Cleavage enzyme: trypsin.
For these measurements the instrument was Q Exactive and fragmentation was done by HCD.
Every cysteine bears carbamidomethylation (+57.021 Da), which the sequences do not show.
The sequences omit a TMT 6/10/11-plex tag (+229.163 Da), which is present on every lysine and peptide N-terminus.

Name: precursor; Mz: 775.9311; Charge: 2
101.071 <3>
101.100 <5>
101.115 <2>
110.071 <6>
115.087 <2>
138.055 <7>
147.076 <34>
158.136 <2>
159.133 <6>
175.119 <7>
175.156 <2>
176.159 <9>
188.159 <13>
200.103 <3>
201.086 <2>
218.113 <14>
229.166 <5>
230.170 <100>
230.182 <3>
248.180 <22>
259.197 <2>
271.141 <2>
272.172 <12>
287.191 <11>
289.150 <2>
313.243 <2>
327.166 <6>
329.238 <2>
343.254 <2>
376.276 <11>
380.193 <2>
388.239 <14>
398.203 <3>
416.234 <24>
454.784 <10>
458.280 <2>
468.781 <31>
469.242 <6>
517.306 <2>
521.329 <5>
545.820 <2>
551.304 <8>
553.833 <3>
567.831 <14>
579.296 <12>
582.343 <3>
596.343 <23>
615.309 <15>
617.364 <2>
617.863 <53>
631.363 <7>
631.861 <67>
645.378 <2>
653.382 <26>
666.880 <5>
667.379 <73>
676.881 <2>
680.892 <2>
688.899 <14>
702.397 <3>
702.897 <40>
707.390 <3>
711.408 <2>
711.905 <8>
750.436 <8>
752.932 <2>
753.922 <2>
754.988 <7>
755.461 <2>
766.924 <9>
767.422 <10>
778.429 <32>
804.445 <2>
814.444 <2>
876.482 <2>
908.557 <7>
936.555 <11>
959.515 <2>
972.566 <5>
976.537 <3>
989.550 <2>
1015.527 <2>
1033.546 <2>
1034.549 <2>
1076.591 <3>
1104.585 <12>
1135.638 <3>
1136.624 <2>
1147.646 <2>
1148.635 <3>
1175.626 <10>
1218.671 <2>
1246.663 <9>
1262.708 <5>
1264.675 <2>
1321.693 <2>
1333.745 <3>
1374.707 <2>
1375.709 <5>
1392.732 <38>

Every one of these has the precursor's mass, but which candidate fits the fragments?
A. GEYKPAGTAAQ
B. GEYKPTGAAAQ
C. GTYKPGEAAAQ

The answer is B. Counting the matched b and y ions gives 17 for A, 19 for B and 14 for C.

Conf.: firm, 99%
Annotation: 101.071: immonium Q, 147.076: y1, 200.103: y2-H2O, 201.086: y2-NH3, 218.113: y2, 230.170: tag ion, 259.197: a1, 271.141: y3-H2O, 287.191: b1, 289.150: y3, 327.166: PTGA internal, 388.239: a2, 398.203: PTGAA internal, 416.234: b2, 469.242: PTGAAA internal, 517.306: b5^2, 521.329: YK internal, 551.304: a3, 567.831: b6^2, 579.296: b3, 596.343: b7^2, 615.309: y7, 631.861: b8^2, 667.379: b9^2, 702.897: b10^2, 766.924: precursor-H2O^2, 767.422: precursor-NH3^2, 908.557: a4, 936.555: b4, 972.566: y8, 1135.638: y9, 1246.663: y10-H2O, 1262.708: b8, 1264.675: y10, 1333.745: b9